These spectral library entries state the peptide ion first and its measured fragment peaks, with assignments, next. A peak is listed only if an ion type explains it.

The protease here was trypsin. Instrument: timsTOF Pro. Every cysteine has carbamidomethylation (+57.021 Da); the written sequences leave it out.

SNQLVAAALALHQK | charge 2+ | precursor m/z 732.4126
Mz:312.127; I:6; label:b3-H2O+
Mz:313.114; I:6; label:b3-NH3+
Mz:330.138; I:35; label:b3+
Mz:341.212; I:8; label:int(QLV)
Mz:412.224; I:16; label:y3+
Mz:415.225; I:17; label:a4+
Mz:426.191; I:11; label:b4-NH3+
Mz:443.222; I:46; label:b4+
Mz:525.259; I:15; label:b5-NH3+
Mz:525.309; I:11; label:y4+
Mz:542.291; I:13; label:b5+
Mz:596.343; I:36; label:y5+
Mz:613.321; I:21; label:b6+
Mz:684.359; I:6; label:b7+
Mz:709.424; I:20; label:y6+
Mz:723.891; I:8; label:precursor-NH3++
Mz:780.463; I:35; label:y7+
Mz:851.503; I:73; label:y8+
Mz:922.534; I:100; label:y9+
Mz:1021.601; I:80; label:y10+
Mz:1134.685; I:25; label:y11+
Chance of being right: 0.99

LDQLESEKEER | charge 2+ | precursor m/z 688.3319
Mz:357.174; I:37; label:b3+
Mz:433.203; I:14; label:y3+
Mz:561.294; I:26; label:y4+
Mz:565.264; I:14; label:y9-H2O++
Mz:565.759; I:20; label:y9-NH3++
Mz:574.279; I:57; label:y9++
Mz:631.790; I:79; label:y10++
Mz:679.822; I:15; label:precursor-NH3++
Mz:686.331; I:21; label:b6+
Mz:760.343; I:11; label:y6-NH3+
Mz:777.366; I:64; label:y6+
Mz:906.406; I:100; label:y7+
Mz:1019.485; I:52; label:y8+
Mz:1072.498; I:16; label:b9+
Chance of being right: 0.99

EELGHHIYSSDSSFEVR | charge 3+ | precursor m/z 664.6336
Mz:343.154; I:29; label:b6-H2O++
Mz:352.156; I:18; label:b6++
Mz:403.222; I:18; label:y3+
Mz:453.156; I:19; label:int(YSSD)
Mz:550.287; I:57; label:y4+
Mz:637.322; I:59; label:y5+
Mz:658.630; I:47; label:precursor-H2O+++
Mz:685.301; I:20; label:b6-H2O+
Mz:724.356; I:90; label:y6+
Mz:782.357; I:18; label:y13++
Mz:798.378; I:17; label:b7-H2O+
Mz:810.860; I:65; label:y14++
Mz:816.385; I:23; label:b7+
Mz:839.370; I:37; label:y7+
Mz:867.399; I:39; label:y15++
Mz:926.409; I:31; label:y8+
Mz:961.429; I:27; label:b8-H2O+
Mz:1013.443; I:100; label:y9+
Mz:1176.499; I:43; label:y10+
Chance of being right: 0.99